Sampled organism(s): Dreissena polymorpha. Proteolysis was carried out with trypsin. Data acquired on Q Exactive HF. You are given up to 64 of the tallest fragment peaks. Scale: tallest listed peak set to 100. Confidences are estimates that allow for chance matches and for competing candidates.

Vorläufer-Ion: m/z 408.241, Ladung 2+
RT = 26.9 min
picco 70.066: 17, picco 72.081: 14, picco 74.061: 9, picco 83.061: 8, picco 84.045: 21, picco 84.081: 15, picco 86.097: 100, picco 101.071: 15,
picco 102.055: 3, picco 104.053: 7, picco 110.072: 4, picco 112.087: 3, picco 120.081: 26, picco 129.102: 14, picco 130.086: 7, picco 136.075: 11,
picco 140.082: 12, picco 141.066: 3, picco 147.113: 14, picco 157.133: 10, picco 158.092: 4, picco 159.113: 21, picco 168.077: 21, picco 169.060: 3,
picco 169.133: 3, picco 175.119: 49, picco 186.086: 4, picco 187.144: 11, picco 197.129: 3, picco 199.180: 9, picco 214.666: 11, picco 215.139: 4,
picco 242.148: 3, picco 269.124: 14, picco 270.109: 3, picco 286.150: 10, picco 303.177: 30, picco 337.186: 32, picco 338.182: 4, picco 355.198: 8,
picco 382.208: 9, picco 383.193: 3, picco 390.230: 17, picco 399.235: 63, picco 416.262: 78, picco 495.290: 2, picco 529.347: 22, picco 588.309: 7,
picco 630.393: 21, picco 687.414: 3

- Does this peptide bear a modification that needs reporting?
  None.

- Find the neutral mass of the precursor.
  The value is 814.467 Da, the product of (m/z − 1.00728) and 2.

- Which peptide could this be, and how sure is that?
  QGTILQR
How sure: 0.99
Also possible: none

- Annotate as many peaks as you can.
  175.119 → y1
303.177 → y2
416.262 → y3
529.347 → y4
630.393 → y5
687.414 → y6
186.086 → b2
286.150 → y2-NH3
168.077 → b2-H2O
169.060 → b2-NH3
269.124 → b3-H2O
270.109 → b3-NH3
382.208 → b4-H2O
383.193 → b4-NH3
495.290 → b5-H2O
101.071 → a1
158.092 → a2
399.235 → precursor-H2O²⁺
187.144 → internal TI-CO
197.129 → internal TI-H2O
215.139 → internal TI
242.148 → internal LQ
74.061 → immonium T
84.045 → immonium Q-NH3
86.097 → immonium L/I
112.087 → immonium R-NH3

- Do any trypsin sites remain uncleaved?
  No, none.